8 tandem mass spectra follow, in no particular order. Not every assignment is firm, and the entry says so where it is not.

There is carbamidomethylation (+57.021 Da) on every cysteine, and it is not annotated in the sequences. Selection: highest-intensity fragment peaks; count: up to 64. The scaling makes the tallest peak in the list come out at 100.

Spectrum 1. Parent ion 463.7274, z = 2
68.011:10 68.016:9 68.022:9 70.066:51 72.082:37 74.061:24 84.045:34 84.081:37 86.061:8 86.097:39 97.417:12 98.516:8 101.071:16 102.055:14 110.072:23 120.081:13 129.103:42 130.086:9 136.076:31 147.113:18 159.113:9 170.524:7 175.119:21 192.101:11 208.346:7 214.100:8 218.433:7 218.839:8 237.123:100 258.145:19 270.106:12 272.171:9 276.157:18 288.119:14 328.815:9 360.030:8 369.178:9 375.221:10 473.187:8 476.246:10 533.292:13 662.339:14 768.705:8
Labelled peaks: 147.113 y1, 276.157 y2, 375.221 y3, 533.292 y5, 662.339 y6, 129.103 y1-18, 130.086 y1-17, 258.145 y2-18, 74.061 a1, 237.123 a2, 270.106 internal ESA-18, 288.119 internal ESA, 72.082 Imm-V, 84.045 Imm-E-18, 84.081 Imm-K-17, 102.055 Imm-E, 136.076 Imm-Y
Call: TYESAVEK
Assignment confidence: probable
Competing matches: nothing close
Modifications: none | Bond coverage: 5 of 7 | Measured neutral mass: 925.440 Da | Order taken from the database: T1-Y2, S4-A5

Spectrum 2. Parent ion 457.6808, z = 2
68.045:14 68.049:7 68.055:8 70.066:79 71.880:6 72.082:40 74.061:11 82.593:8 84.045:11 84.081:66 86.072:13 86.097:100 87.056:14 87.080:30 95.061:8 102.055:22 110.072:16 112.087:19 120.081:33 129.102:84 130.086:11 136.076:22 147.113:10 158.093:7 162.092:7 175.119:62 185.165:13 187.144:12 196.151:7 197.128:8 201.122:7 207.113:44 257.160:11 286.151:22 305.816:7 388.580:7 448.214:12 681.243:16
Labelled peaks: no assignments
Call: not identified
Measured neutral mass: 913.347 Da

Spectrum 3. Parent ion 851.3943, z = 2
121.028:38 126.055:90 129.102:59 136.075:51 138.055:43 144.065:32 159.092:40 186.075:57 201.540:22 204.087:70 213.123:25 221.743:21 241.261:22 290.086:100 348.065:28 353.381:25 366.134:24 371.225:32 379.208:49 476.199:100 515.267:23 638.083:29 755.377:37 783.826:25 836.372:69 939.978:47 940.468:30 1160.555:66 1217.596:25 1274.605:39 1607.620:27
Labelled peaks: 379.208 y3, 836.372 y8, 1160.555 y12, 1217.596 y13, 1274.605 y14
Call: GGQGGAGGPGGLGGPMDFGR
Assignment confidence: probable
Competing matches: nothing close
Modifications: none | Bond coverage: 5 of 19 | Measured neutral mass: 1700.774 Da | Order taken from the database: G1-A6, P9-L12, G13-D17, F18-R20

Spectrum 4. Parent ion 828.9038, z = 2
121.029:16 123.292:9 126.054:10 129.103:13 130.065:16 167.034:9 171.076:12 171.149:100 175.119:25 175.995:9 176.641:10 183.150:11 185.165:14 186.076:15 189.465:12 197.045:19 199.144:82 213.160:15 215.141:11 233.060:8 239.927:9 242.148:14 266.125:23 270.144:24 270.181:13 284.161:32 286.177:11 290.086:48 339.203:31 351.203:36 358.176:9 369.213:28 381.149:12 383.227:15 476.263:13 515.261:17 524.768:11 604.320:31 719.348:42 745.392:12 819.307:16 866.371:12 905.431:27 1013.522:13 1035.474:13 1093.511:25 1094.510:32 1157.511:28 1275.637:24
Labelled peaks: no assignments
Call: unidentified
Measured neutral mass: 1655.793 Da

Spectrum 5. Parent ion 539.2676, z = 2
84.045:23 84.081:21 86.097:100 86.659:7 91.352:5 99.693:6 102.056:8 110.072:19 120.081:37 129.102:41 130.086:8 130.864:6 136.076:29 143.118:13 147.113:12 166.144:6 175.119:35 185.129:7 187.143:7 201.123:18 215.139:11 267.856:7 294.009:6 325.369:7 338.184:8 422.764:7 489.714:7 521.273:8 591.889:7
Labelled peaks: no assignments
Call: not identified
Measured neutral mass: 1076.521 Da

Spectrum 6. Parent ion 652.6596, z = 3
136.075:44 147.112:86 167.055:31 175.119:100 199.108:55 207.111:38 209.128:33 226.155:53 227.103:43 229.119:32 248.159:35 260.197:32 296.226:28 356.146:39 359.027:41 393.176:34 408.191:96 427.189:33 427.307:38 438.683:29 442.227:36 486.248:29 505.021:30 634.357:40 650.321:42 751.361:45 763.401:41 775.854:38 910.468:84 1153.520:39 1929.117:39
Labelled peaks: no assignments
Call: none found
Measured neutral mass: 1954.957 Da

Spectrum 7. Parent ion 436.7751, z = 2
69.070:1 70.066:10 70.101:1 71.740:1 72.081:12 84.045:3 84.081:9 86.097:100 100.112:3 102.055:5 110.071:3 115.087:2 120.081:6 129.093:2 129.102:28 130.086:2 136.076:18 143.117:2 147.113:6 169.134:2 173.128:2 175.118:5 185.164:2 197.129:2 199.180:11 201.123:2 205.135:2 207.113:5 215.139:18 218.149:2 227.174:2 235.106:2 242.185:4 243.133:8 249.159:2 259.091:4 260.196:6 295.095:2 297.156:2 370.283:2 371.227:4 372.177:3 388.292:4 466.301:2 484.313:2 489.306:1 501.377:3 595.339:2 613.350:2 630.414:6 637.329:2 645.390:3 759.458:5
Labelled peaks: 147.113 y1, 260.196 y2, 388.292 y3, 501.377 y4, 630.414 y5, 759.458 y6, 243.133 b2, 372.177 b3, 613.350 b5, 129.102 y1-18, 130.086 y1-17, 242.185 y2-18, 370.283 y3-18, 371.227 y6-18^2, 595.339 b5-18, 215.139 a2, 259.091 internal EE, 484.313 internal EIKL, 84.045 Imm-E-18, 84.081 Imm-K-17, 86.097 Imm-L/I, 102.055 Imm-E
Call: LEEIKLK
Assignment confidence: probable
Competing matches: nothing close
Modifications: none | Bond coverage: 6 of 6 | Measured neutral mass: 871.536 Da | Order taken from the database: none

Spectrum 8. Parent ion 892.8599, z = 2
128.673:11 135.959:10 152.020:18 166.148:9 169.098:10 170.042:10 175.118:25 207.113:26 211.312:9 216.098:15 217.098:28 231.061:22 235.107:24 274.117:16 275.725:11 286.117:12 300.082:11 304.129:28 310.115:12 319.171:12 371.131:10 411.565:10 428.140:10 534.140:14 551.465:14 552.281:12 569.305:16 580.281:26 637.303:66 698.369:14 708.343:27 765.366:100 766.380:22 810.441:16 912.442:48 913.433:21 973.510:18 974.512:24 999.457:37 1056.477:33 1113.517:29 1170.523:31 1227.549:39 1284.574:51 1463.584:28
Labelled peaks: no assignments
Call: no reliable match
Measured neutral mass: 1783.705 Da

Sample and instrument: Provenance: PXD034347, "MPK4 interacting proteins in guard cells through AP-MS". This one is from Arabidopsis thaliana. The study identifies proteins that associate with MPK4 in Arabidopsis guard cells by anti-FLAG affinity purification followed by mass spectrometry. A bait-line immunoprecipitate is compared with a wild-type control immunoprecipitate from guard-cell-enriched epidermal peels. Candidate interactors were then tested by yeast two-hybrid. Conditions of this sample: treatment: bait: anti-FLAG immunoprecipitation; extract: anti-FLAG immunoprecipitate. Digest: trypsin. Spectra were recorded on Q Exactive using HCD fragmentation.